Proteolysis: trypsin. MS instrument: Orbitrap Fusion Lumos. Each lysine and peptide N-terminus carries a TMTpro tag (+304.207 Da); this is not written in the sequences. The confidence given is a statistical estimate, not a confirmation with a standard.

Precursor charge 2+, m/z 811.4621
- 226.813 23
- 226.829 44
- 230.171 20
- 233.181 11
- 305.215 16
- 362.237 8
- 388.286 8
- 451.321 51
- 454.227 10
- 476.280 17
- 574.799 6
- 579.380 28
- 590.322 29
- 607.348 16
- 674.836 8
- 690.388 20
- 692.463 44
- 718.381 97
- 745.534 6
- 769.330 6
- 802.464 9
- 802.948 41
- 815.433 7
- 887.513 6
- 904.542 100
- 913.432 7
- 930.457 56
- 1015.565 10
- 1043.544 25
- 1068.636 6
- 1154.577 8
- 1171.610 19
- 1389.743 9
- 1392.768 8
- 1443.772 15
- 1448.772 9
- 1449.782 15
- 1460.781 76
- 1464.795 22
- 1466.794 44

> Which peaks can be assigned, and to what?
* 451.32 = y1 +K
* 579.38 = y2 +Q
* 692.46 = y3 +I
* 904.54 = y5 +PD
* 362.24 = b1 +G
* 476.28 = b2 +N
* 590.32 = b3 +N
* 718.38 = b4 +Q
* 815.43 = b5 +P
* 930.46 = b6 +D
* 1043.54 = b7 +I
* 1171.61 = b8 +Q
* 887.51 = y5-17
* 913.43 = b6-17
* 1154.58 = b8-17
* 690.39 = a4
* 802.46 = parent-18^2
* 802.95 = parent-17^2
* 454.23 = internal QPDI
* 305.22 = whole tag

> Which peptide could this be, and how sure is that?
GNNQPDIQK - near certain

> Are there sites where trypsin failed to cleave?
The peptide contains none.

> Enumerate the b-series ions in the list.
b1, b2, b3, b4, b5, b6, b7 and b8.

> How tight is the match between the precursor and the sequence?
Theory gives m/z 811.4613; the error is then +1.0 ppm.

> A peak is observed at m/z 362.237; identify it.
That's b1 at m/z 362.237, in other words the first residue (G), charge 1+.